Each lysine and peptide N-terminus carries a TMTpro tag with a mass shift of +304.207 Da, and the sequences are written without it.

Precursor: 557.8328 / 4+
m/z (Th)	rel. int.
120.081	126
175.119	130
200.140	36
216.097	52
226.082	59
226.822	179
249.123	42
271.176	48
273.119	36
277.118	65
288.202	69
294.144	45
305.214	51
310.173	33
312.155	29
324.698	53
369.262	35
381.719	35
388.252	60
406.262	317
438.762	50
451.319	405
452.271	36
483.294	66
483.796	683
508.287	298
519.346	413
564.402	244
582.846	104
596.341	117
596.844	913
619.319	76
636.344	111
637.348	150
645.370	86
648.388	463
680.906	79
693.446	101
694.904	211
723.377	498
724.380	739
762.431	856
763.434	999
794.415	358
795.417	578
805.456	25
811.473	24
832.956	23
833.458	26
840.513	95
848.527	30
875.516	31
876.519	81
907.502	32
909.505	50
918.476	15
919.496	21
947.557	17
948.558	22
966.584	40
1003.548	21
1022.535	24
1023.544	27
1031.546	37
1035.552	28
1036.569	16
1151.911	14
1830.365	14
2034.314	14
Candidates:
#1 KNDPEPVFEIK [99%]
Error: -0.6 ppm; Matched intensity: 28%; Backbone bonds with an ion: 8 of 10; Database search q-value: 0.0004; Organism: Bdellovibrio bacteriovorus; Observed mass: 2227.302 Da; Order taken from the database: N2-D3, P4-E5
Annotation: 120.081 -> imm(F); 305.214 -> tag ion; 369.262 -> b(1)²⁺; 451.319 -> y(1); 483.796 -> b(3)²⁺; 564.402 -> y(2); 596.844 -> b(5)²⁺; 645.370 -> b(6)²⁺; 693.446 -> y(3); 694.904 -> b(7)²⁺; 832.956 -> b(9)²⁺; 833.458 -> b(9)²⁺ 13C; 840.513 -> y(4); 966.584 -> b(3)
Looks chimeric with: TLENLASQGYIR (3+), giving 175.119 -> y(1); 288.202 -> y(2); 508.287 -> y(4); 519.346 -> b(2); 636.344 -> y(5); 648.388 -> b(3); 723.377 -> y(6); 762.431 -> b(4); 794.415 -> y(7); 875.516 -> b(5); 907.502 -> y(8)

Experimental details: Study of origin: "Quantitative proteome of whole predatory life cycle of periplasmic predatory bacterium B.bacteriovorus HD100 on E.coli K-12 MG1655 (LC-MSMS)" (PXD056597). The material is from Bdellovibrio bacteriovorus HD100. Recorded for this sample: strain: HD100 and K-12 MG1655; material: cell pellet; genotype: wild type; medium: Ca/HEPES buffer. Digest: trypsin. The peptides were measured on Orbitrap Fusion Lumos.